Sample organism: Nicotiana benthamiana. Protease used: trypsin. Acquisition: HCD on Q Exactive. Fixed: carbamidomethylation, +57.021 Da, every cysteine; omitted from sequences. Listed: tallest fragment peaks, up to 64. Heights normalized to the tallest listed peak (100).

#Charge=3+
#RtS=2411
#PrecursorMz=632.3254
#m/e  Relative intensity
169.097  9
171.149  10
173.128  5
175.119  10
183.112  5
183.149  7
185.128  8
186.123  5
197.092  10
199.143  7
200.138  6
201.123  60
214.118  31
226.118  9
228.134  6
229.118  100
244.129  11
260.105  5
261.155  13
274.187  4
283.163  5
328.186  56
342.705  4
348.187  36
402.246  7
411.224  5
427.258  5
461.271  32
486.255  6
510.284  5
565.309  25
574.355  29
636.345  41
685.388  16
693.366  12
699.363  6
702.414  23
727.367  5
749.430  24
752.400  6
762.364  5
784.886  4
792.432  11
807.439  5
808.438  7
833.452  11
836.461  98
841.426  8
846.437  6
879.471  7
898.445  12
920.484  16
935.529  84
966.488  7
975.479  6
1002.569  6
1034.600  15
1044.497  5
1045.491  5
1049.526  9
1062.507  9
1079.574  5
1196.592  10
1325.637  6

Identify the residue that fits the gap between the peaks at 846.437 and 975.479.
A difference of 129.042 is observed; it matches glutamate (E), residue mass 129.043.

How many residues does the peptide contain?
It has 16 residues.

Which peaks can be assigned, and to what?
186.123 a2; 197.092 b2-NH3; 214.118 b2; 244.129 y2-NH3; 261.155 y2; 342.705 y6-H2O(2+); 348.187 y3; 461.271 y4; 486.255 internal-LDKE; 574.355 y5; 685.388 y6-NH3; 699.363 b6; 702.414 y6; 727.367 y12(2+); 784.886 y13(2+); 833.452 y7; 841.426 y14(2+); 846.437 b7; 898.445 y15(2+); 920.484 y8; 975.479 b8; 1044.497 b9-H2O; 1049.526 y9; 1062.507 b9; 1196.592 y10; 1325.637 y11

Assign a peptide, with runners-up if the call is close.
VNLDKEFESMQLLSNK [99%]

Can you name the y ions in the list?
y2, y3, y4, y5, y6, y7, y8, y9, y10, y11, y12, y13, y14 and y15.

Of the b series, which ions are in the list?
b2, b6, b7, b8 and b9.

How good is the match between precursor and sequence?
Since the calculated m/z is 632.3241, the error works out to +2.0 ppm.

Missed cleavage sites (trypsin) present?
1, after K5.